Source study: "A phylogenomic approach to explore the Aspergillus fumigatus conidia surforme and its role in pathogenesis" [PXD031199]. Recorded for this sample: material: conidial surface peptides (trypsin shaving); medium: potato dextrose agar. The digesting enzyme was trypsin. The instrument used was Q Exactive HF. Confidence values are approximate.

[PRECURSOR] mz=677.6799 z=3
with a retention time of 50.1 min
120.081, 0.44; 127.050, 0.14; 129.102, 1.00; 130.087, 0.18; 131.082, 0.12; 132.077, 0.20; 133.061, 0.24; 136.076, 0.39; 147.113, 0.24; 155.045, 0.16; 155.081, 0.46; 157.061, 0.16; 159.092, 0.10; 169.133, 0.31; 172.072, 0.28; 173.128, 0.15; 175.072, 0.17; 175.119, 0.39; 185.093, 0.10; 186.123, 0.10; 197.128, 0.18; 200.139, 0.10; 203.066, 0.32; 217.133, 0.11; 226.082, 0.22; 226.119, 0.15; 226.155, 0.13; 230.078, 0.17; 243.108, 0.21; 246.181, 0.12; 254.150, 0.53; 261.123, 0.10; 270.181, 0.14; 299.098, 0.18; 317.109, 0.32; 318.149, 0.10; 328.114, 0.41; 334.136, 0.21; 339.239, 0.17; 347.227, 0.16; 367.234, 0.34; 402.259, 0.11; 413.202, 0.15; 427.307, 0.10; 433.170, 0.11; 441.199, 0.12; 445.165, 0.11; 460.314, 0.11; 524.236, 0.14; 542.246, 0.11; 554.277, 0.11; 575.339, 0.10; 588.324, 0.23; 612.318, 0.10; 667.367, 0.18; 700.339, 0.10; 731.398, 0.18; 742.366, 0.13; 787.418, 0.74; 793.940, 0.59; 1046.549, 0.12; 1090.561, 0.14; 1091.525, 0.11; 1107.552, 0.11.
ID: SDNQPGVLIQVYEGERAR [very likely, 90%]
Modified residues: none | Theoretical neutral mass: 2030.0181 Da | Precursor error: -0.1 ppm | Cleavages seen: 8 of 17 | Cleavage: one end was not made by the enzyme
Labelled peaks: 136.076 = imm(Y), 175.072 = a2, 175.119 = y1, 203.066 = b2, 254.150 = internal-PGV, 270.181 = internal-GVL, 299.098 = b3-H2O, 317.109 = b3, 367.234 = internal-PGVL, 402.259 = y3, 445.165 = b4, 554.277 = y9++, 588.324 = y5, 667.367 = y11++, 700.339 = y6-NH3, 793.940 = y14++, 1107.552 = y9